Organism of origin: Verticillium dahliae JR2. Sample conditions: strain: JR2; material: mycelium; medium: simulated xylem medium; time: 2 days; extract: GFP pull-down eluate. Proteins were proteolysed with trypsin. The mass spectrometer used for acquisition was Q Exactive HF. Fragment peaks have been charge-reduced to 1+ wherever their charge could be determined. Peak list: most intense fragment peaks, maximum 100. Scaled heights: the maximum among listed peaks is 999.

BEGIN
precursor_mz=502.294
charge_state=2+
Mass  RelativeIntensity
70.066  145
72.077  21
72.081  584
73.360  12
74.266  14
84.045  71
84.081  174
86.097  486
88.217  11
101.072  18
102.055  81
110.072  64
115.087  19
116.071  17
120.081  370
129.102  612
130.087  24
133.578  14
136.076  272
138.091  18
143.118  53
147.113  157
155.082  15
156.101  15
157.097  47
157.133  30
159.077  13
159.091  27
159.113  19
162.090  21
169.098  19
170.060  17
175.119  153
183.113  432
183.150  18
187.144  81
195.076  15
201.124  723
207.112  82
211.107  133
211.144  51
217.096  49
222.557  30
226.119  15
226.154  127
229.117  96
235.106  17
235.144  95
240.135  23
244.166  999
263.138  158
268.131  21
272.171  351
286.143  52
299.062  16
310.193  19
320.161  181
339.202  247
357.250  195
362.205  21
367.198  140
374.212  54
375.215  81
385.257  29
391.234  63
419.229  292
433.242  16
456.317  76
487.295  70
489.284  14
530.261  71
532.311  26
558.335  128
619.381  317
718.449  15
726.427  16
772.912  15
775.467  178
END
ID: EVGVYVIPK
Match probability: 99%
Chemical formula: C48H78N10O13; Monoisotopic mass: 1002.5750 Da; Explained intensity: 70%; Cleavages seen: 7 of 8; Precursor neutral mass: 1002.573 Da; Residues whose order the peaks leave open: E1-V2
Explained peaks: 70.066 imm P; 72.081 imm V; 84.045 imm E-H2O; 84.081 imm K-NH3; 86.097 imm L/I; 102.055 a1; 129.102 y1-H2O; 130.087 y1-NH3; 136.076 imm Y; 147.113 y1; 157.097 int. VG; 183.150 int. IP-CO; 201.124 a2; 211.107 b2-H2O; 211.144 int. IP; 226.154 y2-H2O; 229.117 b2; 235.144 int. VY-CO; 244.166 y2; 263.138 int. VY; 268.131 b3-H2O; 286.143 b3; 310.193 y5(2+); 320.161 int. GVY; 357.250 y3; 362.205 int. VYV; 367.198 b4-H2O; 419.229 int. VGVY; 456.317 y4; 530.261 b5-H2O; 619.381 y5; 718.449 y6; 775.467 y7